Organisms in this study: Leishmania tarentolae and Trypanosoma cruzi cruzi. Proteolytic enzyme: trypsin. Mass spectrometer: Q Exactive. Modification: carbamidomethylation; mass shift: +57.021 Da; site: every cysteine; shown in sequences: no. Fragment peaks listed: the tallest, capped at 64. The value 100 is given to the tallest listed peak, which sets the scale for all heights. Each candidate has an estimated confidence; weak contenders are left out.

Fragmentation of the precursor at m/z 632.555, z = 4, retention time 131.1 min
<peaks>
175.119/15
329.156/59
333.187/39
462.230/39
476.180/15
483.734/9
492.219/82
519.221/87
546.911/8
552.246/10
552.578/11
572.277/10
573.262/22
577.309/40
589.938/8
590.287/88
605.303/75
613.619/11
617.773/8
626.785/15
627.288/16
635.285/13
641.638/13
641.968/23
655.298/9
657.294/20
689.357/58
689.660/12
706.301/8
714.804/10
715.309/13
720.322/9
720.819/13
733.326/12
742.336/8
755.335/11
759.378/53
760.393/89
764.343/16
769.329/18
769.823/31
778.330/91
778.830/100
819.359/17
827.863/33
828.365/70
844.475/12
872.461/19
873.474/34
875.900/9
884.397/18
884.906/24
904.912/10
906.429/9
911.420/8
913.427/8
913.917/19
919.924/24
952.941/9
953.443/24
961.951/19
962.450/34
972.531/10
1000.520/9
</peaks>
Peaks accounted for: y1 at 175.119, b3 at 329.156, y3 at 333.187, y4 at 462.230, b4 at 492.219, y5-H2O at 572.277, y5-NH3 at 573.262, a5 at 577.309, y5 at 590.287, b5 at 605.303, b11++ at 626.785, b11++ M+1 at 627.288, b12++ at 655.298, y6 at 689.357, y13-NH3++ at 706.301, y13++ at 714.804, y13++ M+1 at 715.309, b13++ at 720.819, y14-H2O++ at 755.335, b7 at 759.378, y7 at 760.393, y14++ at 764.343, b14-H2O++ at 769.329, b14-NH3++ at 769.823, b14++ at 778.330, b14++ M+1 at 778.830, b15-NH3++ at 819.359, b15++ at 827.863, y15++ at 828.365, b8 at 872.461, y8 at 873.474, b16-NH3++ at 875.900, b16++ at 884.397, y16++ at 884.906, y17-NH3++ at 904.912, b17-NH3++ at 911.420, y17++ at 913.427, b17++ at 919.924, y18-H2O++ at 952.941, y18-NH3++ at 953.443, y18++ at 961.951, y18++ M+1 at 962.450, b9 at 1000.520
Potential peptides:
* RGDYIPGLQVDGMDVLAVQEGTR with a potassium ion in place of a proton (+37.956 Da); the site is not settled, 90%
Precursor neutral mass: 2526.191 Da